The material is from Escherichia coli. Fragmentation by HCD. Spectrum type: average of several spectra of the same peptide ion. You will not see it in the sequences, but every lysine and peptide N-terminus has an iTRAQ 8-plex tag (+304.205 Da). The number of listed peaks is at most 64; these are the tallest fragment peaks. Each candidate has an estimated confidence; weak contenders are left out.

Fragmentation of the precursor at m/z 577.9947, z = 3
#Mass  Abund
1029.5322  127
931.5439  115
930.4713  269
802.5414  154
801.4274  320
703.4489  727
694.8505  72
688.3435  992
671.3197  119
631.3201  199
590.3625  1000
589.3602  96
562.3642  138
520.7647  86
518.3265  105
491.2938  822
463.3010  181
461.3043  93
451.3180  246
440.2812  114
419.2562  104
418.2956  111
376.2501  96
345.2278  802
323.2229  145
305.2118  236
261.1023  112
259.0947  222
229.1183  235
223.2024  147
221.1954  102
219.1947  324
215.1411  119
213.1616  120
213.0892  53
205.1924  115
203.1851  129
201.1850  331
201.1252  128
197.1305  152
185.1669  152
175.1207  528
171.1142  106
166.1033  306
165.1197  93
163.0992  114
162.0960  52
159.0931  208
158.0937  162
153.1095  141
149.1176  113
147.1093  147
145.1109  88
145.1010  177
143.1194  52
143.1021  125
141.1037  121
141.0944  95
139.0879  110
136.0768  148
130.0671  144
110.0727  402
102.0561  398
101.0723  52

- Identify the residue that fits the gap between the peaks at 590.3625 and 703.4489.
  Subtraction gives 113.0864, which matches the residue mass of leucine or isoleucine (L/I) (113.0841).

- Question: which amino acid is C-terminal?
  R (arginine).

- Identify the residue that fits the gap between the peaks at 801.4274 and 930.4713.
  For a gap of 129.0439, the match is glutamate (E), with residue mass 129.0426.

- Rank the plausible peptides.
  1) WVLVELGGNDGLR (99%)

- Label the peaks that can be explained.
  175.1207: y1 +R; 345.2278: y3 +GL; 631.3201: y6 +GND; 688.3435: y7 +G; 801.4274: y8 +L; 930.4713: y9 +E; 1029.5322: y10 +V; 491.2938: b1 +W; 590.3625: b2 +V; 703.4489: b3 +L; 158.0937: y1-NH3; 671.3197: y7-NH3; 463.3010: a1; 562.3642: a2; 143.1194: LG-CO internal; 171.1142: LG internal; 185.1669: VL-CO internal; 201.1252: VE-CO internal; 213.1616: VL internal; 229.1183: VE internal; 102.0561: imm. E; 159.0931: imm. W; 305.2118: cleaved tag

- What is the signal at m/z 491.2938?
  The ion b1 accounts for m/z 491.2938: the first residue (W), charge 1+.